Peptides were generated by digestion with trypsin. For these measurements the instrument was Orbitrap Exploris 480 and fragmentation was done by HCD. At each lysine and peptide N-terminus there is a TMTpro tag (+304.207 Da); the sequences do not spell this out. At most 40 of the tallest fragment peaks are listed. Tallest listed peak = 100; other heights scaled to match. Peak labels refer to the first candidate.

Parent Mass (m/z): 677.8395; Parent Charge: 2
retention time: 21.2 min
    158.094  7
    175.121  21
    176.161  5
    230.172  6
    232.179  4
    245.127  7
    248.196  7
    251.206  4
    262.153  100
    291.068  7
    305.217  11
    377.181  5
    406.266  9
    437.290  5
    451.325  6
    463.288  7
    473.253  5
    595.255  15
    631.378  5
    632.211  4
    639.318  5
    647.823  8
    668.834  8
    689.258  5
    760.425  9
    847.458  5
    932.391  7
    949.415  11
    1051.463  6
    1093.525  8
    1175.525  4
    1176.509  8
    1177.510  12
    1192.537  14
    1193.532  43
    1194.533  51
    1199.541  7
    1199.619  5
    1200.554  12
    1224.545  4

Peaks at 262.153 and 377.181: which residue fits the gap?
Between the peaks lies a gap of 115.028, matching aspartate (D), for which the residue mass is 115.027.

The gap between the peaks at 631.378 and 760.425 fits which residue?
Spacing 129.047 -> glutamate (E), residue mass 129.043.

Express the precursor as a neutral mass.
1353.664 Da, which is the difference m/z − 1.00728 multiplied by 2.

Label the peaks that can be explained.
y(1) (175.121) | y(2) (262.153) | y(3) (377.181) | y(5) (595.255) | y(9) (949.415) | b(1) (406.266) | b(2) (463.288) | b(4) (631.378) | b(5) (760.425) | b(6) (847.458) | b(8) (1093.525) | y(1)-NH3 (158.094) | y(2)-NH3 (245.127) | y(9)-NH3 (932.391) | prec-H2O++ (668.834) | whole tag (305.217)

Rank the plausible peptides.
1. TGPAESMDSR, probability 99%

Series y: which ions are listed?
y1, y2, y3, y5 and y9.

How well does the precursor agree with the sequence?
Calculation gives m/z 677.8332, hence an error of +9.2 ppm.